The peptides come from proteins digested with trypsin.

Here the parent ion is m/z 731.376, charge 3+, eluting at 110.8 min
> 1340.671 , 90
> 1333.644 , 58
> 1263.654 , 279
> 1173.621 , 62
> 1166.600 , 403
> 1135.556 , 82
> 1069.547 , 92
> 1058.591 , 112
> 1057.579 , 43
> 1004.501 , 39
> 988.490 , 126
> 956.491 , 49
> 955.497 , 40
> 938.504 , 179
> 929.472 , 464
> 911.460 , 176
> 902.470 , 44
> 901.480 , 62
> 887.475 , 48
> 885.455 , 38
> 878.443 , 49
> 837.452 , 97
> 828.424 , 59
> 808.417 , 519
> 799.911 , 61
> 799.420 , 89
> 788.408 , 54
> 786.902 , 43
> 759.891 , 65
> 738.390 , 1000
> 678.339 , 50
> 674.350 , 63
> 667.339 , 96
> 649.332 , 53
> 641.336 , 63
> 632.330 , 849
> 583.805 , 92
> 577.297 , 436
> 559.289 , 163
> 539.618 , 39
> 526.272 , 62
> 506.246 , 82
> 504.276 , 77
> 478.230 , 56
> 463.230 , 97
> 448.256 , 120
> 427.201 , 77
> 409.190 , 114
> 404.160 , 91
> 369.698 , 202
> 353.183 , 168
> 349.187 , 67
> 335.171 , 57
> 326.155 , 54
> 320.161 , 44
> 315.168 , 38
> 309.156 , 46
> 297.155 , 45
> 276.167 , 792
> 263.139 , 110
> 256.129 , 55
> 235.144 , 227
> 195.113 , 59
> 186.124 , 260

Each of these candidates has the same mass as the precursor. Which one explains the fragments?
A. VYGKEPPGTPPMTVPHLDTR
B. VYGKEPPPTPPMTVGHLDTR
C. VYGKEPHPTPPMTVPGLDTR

Pick A, VYGKEPPGTPPMTVPHLDTR.

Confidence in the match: 99%
Peaks accounted for: int GK at 186.124, int PP at 195.113, a2 at 235.144, int PGT at 256.129, b2 at 263.139, y2 at 276.167, int GKE-H2O at 297.155, int GKE at 315.168, b3 at 320.161, int PPM at 326.155, int YGK at 349.187, int PPGT at 353.183, y6++ at 369.698, int TPPM at 427.201, b4 at 448.256, int PHLD at 463.230, int YGKE at 478.230, y4 at 504.276, y9-H2O++ at 526.272, b5-H2O at 559.289, b5 at 577.297, y10++ at 583.805, y11++ at 632.330, y5 at 641.336, b6 at 674.350, b13++ at 678.339, y6 at 738.390, y14++ at 759.891, y15-NH3++ at 799.911, y15++ at 808.417, b8 at 828.424, y7 at 837.452, a9 at 901.480, b9-H2O at 911.460, b9 at 929.472, y8 at 938.504, y18-H2O++ at 956.491, y9 at 1069.547, y10 at 1166.600, y11 at 1263.654